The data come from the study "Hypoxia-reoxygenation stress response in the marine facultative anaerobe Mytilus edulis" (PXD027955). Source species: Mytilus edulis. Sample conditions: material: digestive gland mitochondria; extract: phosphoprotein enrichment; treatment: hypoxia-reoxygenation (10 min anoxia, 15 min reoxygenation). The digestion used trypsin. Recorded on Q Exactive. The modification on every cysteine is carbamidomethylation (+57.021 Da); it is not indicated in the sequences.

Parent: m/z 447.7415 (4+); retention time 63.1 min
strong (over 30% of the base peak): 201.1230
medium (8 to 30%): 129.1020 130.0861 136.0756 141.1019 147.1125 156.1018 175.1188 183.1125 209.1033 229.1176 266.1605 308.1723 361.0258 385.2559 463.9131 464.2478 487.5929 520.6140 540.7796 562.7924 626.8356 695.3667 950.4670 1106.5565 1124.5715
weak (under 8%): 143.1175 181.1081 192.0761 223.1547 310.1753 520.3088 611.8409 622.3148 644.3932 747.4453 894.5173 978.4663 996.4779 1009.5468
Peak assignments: y1 147.1125 | y2 310.1753 | y4 520.3088 | y6 747.4453 | y7 894.5173 | y8 1009.5468 | y9 1124.5715 | y9++ 562.7924 | y10++ 626.8356 | y11++ 695.3667 | y11+++ 463.9131 | y12+++ 487.5929 | y13+++ 520.6140 | b2 229.1176 | y1-H2O 129.1020 | y1-NH3 130.0861 | y9-H2O 1106.5565 | a2 201.1230 | int(AH-CO) 181.1081 | int(AH) 209.1033 | int(HK) 266.1605 | int(VAH) 308.1723 | immonium Y 136.0756 | y11+++ isotope 464.2478
Candidates:
1. DIVAHKDDFARPLYK (99%)
Chemical formula: C82H126N22O23
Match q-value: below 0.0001
Protein: Major facilitator superfamily (MFS) profile domain-containing protein (MEDL_10382, A0A8S3QGH7)
Residues: 285-299